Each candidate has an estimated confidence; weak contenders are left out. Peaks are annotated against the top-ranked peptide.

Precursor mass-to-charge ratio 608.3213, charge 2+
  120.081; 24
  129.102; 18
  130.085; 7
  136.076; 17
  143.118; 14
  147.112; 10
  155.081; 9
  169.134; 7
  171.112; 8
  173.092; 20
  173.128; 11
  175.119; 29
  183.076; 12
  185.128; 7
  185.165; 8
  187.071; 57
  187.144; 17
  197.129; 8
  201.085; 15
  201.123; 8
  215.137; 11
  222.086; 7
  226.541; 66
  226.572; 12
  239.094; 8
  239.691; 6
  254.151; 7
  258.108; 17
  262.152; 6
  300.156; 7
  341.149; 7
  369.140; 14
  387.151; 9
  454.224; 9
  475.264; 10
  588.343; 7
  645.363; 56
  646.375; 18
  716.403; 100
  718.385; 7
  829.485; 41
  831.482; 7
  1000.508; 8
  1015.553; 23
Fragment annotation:
- 175.119: y1 +R
- 262.152: y2 +S
- 475.264: y4 +NV
- 588.343: y5 +L
- 645.363: y6 +G
- 716.403: y7 +A
- 829.485: y8 +I
- 1015.553: y10 +GE
- 201.085: b2 +EA
- 258.108: b3 +G
- 387.151: b4 +E
- 183.076: b2-H2O
- 369.140: b4-H2O
- 173.092: a2
- 143.118: internal GL-CO
- 171.112: internal GL
- 185.128: internal IA
- 187.071: internal GE
- 300.156: internal GEI
Rank 1: EAGEIAGLNVSR
Estimated confidence: 99%
Could also be: none
Modified residues: none
Monoisotopic mass: 1214.6255 Da
Backbone bonds with an ion: 9 of 11
Observed mass: 1214.628 Da
Order not shown by the fragments: E1-A2, N9-V10

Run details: Conditions of this sample: material: tomb wall material. The protease used was trypsin. How were the spectra acquired? On Orbitrap Exploris 480, using HCD.